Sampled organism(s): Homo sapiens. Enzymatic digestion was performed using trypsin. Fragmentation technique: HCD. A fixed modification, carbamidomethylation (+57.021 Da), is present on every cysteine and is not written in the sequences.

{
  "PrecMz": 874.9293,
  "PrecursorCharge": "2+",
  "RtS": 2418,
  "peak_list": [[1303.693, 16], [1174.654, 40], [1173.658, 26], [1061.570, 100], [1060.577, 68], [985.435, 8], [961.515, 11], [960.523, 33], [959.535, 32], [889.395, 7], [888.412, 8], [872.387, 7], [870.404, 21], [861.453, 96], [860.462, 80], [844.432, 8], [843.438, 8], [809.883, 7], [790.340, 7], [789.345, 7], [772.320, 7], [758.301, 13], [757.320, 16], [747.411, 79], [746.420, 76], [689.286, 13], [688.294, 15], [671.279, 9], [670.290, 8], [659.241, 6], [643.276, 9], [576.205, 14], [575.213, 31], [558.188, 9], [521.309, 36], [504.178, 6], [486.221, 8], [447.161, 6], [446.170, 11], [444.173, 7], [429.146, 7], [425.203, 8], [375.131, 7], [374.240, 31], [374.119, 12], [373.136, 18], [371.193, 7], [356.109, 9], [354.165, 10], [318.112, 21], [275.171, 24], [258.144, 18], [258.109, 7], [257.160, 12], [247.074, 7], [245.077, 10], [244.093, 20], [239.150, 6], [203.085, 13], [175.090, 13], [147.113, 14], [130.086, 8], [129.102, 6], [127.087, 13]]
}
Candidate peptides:
1. AMDQEITVN[Deamidated]PQFVQK: low
2. AMDQEITVNPQ[Deamidated]FVQK: very low
From protein: COP9 signalosome complex subunit 3 (COPS3, Q9UNS2)
Location: 392-406
Species: Homo sapiens
Explained peaks (best match):
147.113,y1 +K
275.171,y2 +Q
374.240,y3 +V
521.309,y4 +F
746.420,y6 +PQ
861.453,y7 +N[Deamidated]
960.523,y8 +V
1061.570,y9 +T
1174.654,y10 +I
1303.693,y11 +E
203.085,b2 +AM
318.112,b3 +D
446.170,b4 +Q
575.213,b5 +E
688.294,b6 +I
789.345,b7 +T
888.412,b8 +V
129.102,y1-H2O
130.086,y1-NH3
257.160,y2-H2O
258.144,y2-NH3
429.146,b4-NH3
558.188,b5-NH3
670.290,b6-H2O
772.320,b7-NH3
870.404,b8-H2O
985.435,b9-H2O
175.090,a2
244.093,internal DQ
247.074,internal MD
258.109,internal QE
371.193,internal QEI
373.136,internal DQE
375.131,internal MDQ
486.221,internal DQEI
504.178,internal MDQE